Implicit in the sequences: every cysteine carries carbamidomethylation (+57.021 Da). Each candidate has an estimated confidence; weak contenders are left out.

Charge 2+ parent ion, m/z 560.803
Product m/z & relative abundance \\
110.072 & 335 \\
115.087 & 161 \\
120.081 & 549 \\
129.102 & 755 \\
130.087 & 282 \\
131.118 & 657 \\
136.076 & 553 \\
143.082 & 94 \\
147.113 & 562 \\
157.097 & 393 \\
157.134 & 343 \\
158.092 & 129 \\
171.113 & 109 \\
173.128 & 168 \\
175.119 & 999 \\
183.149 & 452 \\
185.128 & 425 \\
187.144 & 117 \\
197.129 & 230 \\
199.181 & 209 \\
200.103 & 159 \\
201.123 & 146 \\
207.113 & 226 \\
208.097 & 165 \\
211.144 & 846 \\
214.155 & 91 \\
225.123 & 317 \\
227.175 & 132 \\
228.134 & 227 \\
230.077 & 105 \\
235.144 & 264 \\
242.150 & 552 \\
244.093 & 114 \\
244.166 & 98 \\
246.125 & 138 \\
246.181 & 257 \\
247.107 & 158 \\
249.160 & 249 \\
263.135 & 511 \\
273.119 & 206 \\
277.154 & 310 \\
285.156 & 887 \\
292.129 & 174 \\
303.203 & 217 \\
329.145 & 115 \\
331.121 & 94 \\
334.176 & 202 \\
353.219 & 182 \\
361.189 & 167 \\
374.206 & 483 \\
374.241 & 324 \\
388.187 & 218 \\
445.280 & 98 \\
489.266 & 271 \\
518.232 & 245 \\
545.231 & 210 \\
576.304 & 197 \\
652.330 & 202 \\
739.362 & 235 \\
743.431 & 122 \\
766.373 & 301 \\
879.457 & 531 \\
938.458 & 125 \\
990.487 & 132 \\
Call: LQLNYDAGVK
Assignment confidence: high, 99%
Modified residues: none
Molecular formula: C50H81N13O16
Monoisotopic mass: 1119.5924 Da
Explained intensity: 31%
Bonds covered: 8 of 9
Precursor neutral mass: 1119.591 Da
Residues whose order the peaks leave open: L1-Q2
Annotation: {"y1-H2O": 129.102, "y1-NH3": 130.087, "immonium Y": 136.076, "y1": 147.113, "a2": 214.155, "b2-NH3": 225.123, "internal AGV": 228.134, "b2": 242.150, "internal DAG": 244.093, "y2": 246.181, "y3": 303.203, "y4": 374.241, "y5": 489.266, "y6": 652.330, "y7": 766.373, "y8": 879.457, "y9-NH3": 990.487}

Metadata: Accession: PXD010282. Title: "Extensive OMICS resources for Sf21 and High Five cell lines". Species listed for the study: Spodoptera frugiperda and Trichoplusia ni. Sample conditions: strain: Sf21; material: cells; extract: tryptic peptides, high pH reversed-phase prefractionated; method: MaxQuant Andromeda peak list, HCD FTMS. Proteolysis: trypsin. Note that fragments of known charge are reported as if singly charged.